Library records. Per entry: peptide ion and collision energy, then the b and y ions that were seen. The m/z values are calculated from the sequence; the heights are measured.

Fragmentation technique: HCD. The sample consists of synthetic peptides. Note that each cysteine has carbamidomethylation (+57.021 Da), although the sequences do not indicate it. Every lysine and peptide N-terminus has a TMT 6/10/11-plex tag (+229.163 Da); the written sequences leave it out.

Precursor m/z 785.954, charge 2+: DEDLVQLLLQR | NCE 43
mz 175.119 intens 570 y1
mz 303.178 intens 120 y2
mz 345.197 intens 320 b1
mz 416.262 intens 110 y3
mz 474.240 intens 140 b2
mz 529.346 intens 80 y4
mz 589.267 intens 1000 b3
mz 642.430 intens 90 y5
mz 702.351 intens 830 b4
mz 770.488 intens 90 y6
mz 801.419 intens 610 b5
mz 869.557 intens 100 y7
mz 929.478 intens 690 b6
mz 982.641 intens 330 y8
mz 1042.562 intens 240 b7
mz 1097.668 intens 90 y9
mz 1155.646 intens 70 b8
mz 1226.710 intens 160 y10

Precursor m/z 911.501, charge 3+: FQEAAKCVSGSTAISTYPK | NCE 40
mz 376.276 intens 230 y1
mz 377.239 intens 130 b1
mz 473.328 intens 1000 y2
mz 505.297 intens 100 b2
mz 567.340 intens 80 b6^2
mz 634.340 intens 190 b3
mz 636.392 intens 140 y3
mz 647.355 intens 190 b7^2
mz 696.889 intens 100 b8^2
mz 705.377 intens 120 b4
mz 737.440 intens 80 y4
mz 740.405 intens 100 b9^2
mz 768.916 intens 70 b10^2
mz 776.414 intens 100 b5
mz 812.432 intens 110 b11^2
mz 824.472 intens 190 y5
mz 862.956 intens 170 b12^2
mz 898.474 intens 200 b13^2
mz 937.556 intens 60 y6
mz 955.016 intens 70 b14^2
mz 998.532 intens 50 b15^2
mz 1008.593 intens 40 y7
mz 1133.672 intens 40 b6
mz 1253.694 intens 20 y10
mz 1293.703 intens 20 b7
mz 1340.726 intens 20 y11

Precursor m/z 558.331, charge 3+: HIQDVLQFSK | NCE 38
mz 304.690 intens 120 b3^2
mz 362.203 intens 1000 b4^2
mz 367.229 intens 200 b1
mz 376.276 intens 160 y1
mz 411.737 intens 120 b5^2
mz 463.308 intens 360 y2
mz 468.279 intens 10 b6^2
mz 480.313 intens 130 b2
mz 608.372 intens 50 b3
mz 610.376 intens 300 y3
mz 723.399 intens 280 b4
mz 738.435 intens 110 y4
mz 822.467 intens 110 b5
mz 851.519 intens 30 y5
mz 935.551 intens 40 b6
mz 1063.610 intens 10 b7

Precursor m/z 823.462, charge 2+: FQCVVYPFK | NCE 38
mz 376.276 intens 380 y1
mz 377.239 intens 300 b1
mz 505.297 intens 240 b2
mz 523.344 intens 80 y2
mz 620.397 intens 1000 y3
mz 665.328 intens 400 b3
mz 764.396 intens 480 b4
mz 783.460 intens 410 y4
mz 863.465 intens 540 b5
mz 882.529 intens 130 y5
mz 981.597 intens 40 y6
mz 1026.528 intens 290 b6
mz 1141.628 intens 40 y7
mz 1269.686 intens 20 y8
mz 1270.649 intens 20 b8

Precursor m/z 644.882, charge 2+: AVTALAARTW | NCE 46
mz 205.097 intens 200 y1
mz 301.207 intens 550 b1
mz 306.145 intens 120 y2
mz 400.276 intens 310 b2
mz 462.246 intens 50 y3
mz 501.323 intens 690 b3
mz 533.283 intens 50 y4
mz 572.361 intens 1000 b4
mz 604.320 intens 50 y5
mz 685.445 intens 500 b5
mz 717.404 intens 60 y6
mz 756.482 intens 240 b6
mz 788.441 intens 70 y7
mz 827.519 intens 110 b7
mz 889.489 intens 80 y8
mz 988.557 intens 60 y9

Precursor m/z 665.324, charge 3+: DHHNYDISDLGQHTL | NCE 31
mz 233.150 intens 90 y2
mz 310.161 intens 290 b3^2
mz 345.197 intens 450 b1
mz 367.183 intens 840 b4^2
mz 370.208 intens 270 y3
mz 448.714 intens 240 b5^2
mz 482.256 intens 660 b2
mz 506.228 intens 1000 b6^2
mz 555.289 intens 130 y5
mz 562.770 intens 230 b7^2
mz 606.286 intens 80 b8^2
mz 619.315 intens 230 b3
mz 663.799 intens 570 b9^2
mz 668.373 intens 130 y6
mz 720.341 intens 80 b10^2
mz 733.358 intens 70 b4
mz 748.852 intens 180 b11^2
mz 783.400 intens 60 y7
mz 812.881 intens 210 b12^2
mz 870.432 intens 230 y8
mz 983.516 intens 110 y9
mz 1011.448 intens 90 b6
mz 1098.543 intens 110 y10